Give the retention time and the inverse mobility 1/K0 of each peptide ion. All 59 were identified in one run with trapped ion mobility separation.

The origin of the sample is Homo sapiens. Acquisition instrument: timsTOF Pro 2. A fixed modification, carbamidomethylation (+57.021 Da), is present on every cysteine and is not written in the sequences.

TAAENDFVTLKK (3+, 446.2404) RT 43.2 min; 1/K0 = 0.747
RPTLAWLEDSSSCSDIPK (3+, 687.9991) RT 68.9 min; 1/K0 = 0.891
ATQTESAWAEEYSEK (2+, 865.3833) RT 50.8 min; 1/K0 = 1.103
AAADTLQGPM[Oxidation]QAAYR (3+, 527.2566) RT 44.4 min; 1/K0 = 0.830
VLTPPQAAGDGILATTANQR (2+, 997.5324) RT 67.9 min; 1/K0 = 1.205
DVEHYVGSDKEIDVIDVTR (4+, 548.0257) RT 66.1 min; 1/K0 = 0.838
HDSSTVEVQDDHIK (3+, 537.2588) RT 29.4 min; 1/K0 = 0.849
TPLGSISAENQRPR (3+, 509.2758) RT 39.0 min; 1/K0 = 0.861
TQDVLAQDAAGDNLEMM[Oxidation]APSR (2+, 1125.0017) RT 64.6 min; 1/K0 = 1.240
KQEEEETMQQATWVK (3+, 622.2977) RT 45.7 min; 1/K0 = 0.910
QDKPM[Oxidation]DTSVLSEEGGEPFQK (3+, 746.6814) RT 55.2 min; 1/K0 = 0.920
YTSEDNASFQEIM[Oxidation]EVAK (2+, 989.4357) RT 65.4 min; 1/K0 = 1.152
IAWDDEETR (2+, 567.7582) RT 47.4 min; 1/K0 = 0.921
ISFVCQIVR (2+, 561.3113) RT 67.3 min; 1/K0 = 0.899
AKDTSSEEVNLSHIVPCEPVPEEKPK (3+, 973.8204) RT 59.8 min; 1/K0 = 1.155
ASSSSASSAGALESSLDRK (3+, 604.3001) RT 43.2 min; 1/K0 = 0.933
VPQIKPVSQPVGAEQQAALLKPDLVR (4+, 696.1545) RT 70.5 min; 1/K0 = 1.025
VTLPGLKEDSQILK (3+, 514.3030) RT 66.3 min; 1/K0 = 0.811
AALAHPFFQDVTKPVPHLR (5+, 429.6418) RT 62.1 min; 1/K0 = 0.841
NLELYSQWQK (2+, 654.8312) RT 62.6 min; 1/K0 = 0.973
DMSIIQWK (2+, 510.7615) RT 72.3 min; 1/K0 = 0.839
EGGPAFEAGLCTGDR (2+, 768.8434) RT 56.6 min; 1/K0 = 1.026
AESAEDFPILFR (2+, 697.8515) RT 82.8 min; 1/K0 = 0.976
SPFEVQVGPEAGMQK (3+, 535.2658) RT 63.1 min; 1/K0 = 0.863
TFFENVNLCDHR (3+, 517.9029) RT 60.4 min; 1/K0 = 0.814
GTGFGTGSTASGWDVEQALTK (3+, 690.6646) RT 76.3 min; 1/K0 = 0.952
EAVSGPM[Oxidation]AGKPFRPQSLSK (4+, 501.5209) RT 40.6 min; 1/K0 = 0.885
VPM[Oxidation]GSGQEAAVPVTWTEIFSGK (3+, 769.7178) RT 91.7 min; 1/K0 = 1.045
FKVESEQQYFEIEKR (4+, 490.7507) RT 56.6 min; 1/K0 = 0.812
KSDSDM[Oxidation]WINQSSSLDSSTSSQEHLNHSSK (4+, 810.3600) RT 44.6 min; 1/K0 = 1.006
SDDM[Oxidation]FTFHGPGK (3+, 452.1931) RT 45.9 min; 1/K0 = 0.764
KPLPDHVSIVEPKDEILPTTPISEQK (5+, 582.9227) RT 68.0 min; 1/K0 = 0.914
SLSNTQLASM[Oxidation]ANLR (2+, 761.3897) RT 52.5 min; 1/K0 = 1.044
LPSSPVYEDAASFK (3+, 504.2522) RT 63.9 min; 1/K0 = 0.791
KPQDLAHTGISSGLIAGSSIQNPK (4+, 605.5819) RT 59.7 min; 1/K0 = 0.958
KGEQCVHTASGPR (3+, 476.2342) RT 32.0 min; 1/K0 = 0.848
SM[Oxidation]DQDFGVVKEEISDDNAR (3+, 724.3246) RT 58.5 min; 1/K0 = 0.966
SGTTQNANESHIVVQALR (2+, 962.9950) RT 49.3 min; 1/K0 = 1.197
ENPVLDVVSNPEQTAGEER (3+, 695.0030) RT 69.3 min; 1/K0 = 0.957
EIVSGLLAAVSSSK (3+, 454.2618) RT 80.9 min; 1/K0 = 0.824
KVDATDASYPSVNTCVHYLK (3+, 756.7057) RT 55.6 min; 1/K0 = 1.025
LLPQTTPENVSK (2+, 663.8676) RT 45.9 min; 1/K0 = 0.998
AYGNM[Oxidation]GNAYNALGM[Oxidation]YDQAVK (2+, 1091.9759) RT 62.2 min; 1/K0 = 1.246
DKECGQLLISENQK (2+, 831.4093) RT 43.0 min; 1/K0 = 1.084
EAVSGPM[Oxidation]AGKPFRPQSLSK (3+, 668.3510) RT 40.7 min; 1/K0 = 0.947
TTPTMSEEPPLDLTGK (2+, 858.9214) RT 67.1 min; 1/K0 = 1.088
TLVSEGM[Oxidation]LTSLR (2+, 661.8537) RT 61.8 min; 1/K0 = 0.995
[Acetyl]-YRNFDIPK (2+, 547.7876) RT 50.9 min; 1/K0 = 0.905
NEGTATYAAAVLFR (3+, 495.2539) RT 74.1 min; 1/K0 = 0.861
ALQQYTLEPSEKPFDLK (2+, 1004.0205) RT 68.7 min; 1/K0 = 1.233
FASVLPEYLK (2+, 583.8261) RT 74.0 min; 1/K0 = 0.925
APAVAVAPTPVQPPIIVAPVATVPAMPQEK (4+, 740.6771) RT 94.4 min; 1/K0 = 1.052
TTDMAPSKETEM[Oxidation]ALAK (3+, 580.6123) RT 40.5 min; 1/K0 = 0.889
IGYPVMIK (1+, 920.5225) RT 60.4 min; 1/K0 = 1.217
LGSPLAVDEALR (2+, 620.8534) RT 67.4 min; 1/K0 = 0.954
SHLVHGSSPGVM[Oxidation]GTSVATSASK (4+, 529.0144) RT 31.7 min; 1/K0 = 0.911
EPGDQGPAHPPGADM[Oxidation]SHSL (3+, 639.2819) RT 39.7 min; 1/K0 = 0.892
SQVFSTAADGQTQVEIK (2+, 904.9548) RT 58.4 min; 1/K0 = 1.131
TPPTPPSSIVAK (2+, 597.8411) RT 47.1 min; 1/K0 = 0.942